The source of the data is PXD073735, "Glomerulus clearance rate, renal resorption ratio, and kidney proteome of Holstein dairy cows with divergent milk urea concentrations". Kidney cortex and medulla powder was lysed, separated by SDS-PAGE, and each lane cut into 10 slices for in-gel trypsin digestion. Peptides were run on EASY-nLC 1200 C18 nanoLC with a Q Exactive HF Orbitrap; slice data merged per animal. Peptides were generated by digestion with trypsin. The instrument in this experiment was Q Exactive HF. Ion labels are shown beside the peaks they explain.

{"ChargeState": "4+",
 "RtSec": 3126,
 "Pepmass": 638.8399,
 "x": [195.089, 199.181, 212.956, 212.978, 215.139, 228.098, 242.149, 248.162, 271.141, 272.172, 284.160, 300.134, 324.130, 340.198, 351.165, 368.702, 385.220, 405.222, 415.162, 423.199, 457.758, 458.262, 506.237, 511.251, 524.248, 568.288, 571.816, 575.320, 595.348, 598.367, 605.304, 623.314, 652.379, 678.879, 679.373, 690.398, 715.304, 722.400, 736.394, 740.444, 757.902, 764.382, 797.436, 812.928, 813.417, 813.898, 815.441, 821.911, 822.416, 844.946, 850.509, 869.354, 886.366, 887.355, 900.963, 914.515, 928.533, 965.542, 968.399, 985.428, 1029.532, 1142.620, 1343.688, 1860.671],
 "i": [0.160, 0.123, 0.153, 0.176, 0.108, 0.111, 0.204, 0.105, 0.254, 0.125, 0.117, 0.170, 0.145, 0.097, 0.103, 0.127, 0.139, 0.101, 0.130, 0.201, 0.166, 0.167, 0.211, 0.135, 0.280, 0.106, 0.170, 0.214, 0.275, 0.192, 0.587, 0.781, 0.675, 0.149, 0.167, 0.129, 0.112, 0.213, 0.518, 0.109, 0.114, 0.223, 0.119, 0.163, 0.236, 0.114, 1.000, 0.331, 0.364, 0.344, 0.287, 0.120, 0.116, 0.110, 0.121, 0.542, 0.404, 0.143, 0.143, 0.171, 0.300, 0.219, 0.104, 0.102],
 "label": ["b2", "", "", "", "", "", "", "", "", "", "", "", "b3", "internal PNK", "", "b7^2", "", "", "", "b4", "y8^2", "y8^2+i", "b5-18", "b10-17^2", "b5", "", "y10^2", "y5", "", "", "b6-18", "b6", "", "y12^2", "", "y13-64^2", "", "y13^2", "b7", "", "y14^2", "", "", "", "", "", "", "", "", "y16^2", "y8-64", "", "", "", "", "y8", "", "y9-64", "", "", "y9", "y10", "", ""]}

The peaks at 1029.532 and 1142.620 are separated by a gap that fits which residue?
For a gap of 113.088, the match is leucine or isoleucine (L/I), with residue mass 113.084.

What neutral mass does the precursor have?
It comes to 2551.330 Da, via (m/z − 1.00728) × 4.

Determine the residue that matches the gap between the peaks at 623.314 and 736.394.
Delta = 113.080; match: leucine or isoleucine (L/I) (residue mass 113.084).

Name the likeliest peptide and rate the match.
GHEVTVLQSSASTLIDPNKPLAM(ox)K - 99%

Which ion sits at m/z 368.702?
The peak at m/z 368.702 belongs to b7^2, i.e. the first 7 residues (GHEVTVL), charge 2+.

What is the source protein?
UDP-glucuronosyltransferase (LOC100296421, E1BJU8), residues 50 to 73.